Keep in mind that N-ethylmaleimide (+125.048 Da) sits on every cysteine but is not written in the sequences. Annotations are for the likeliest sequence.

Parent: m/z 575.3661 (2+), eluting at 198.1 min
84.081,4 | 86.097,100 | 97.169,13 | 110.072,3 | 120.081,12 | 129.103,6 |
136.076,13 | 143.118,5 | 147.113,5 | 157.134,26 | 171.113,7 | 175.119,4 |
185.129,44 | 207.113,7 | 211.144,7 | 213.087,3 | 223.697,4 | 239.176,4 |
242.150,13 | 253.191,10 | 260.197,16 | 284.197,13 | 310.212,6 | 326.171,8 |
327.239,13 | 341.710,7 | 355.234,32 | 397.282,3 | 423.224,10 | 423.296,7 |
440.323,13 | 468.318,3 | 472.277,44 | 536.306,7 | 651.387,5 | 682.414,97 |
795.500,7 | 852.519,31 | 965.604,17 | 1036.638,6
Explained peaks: 147.113 -> y1 +K, 260.197 -> y2 +I, 472.277 -> y4 +PD, 682.414 -> y6 +PL, 341.710 -> y6 2+, 795.500 -> y7 +L, 852.519 -> y8 +G, 965.604 -> y9 +L, 1036.638 -> y10 +A, 185.129 -> b2 +LA, 355.234 -> b4 +LG, 468.318 -> b5 +L, 129.103 -> y1-H2O, 157.134 -> a2, 327.239 -> a4, 440.323 -> a5, 143.118 -> int LG-CO, 171.113 -> int LG, 211.144 -> int LP, 213.087 -> int PD, 242.150 -> int ALG, 284.197 -> int LGL, 326.171 -> int LPD, 423.224 -> int PLPD, 536.306 -> int PLPDI, 84.081 -> immonium K-NH3, 86.097 -> immonium L/I
Best match: LALGLPLPDIK
Match probability: 99%
Mods: none
Chemical formula: C55H96N12O14
Monoisotopic mass: 1148.7169 Da
Error: +0.7 ppm
Share of listed intensity explained: 86%
Bond coverage: 8 of 10
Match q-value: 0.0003
Protein's organism: Drosophila melanogaster

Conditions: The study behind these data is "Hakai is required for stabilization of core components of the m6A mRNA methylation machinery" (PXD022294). The sample was taken from Drosophila melanogaster. Protein digestion was performed with trypsin. Mass spectrometer Q Exactive Plus, fragmentation HCD.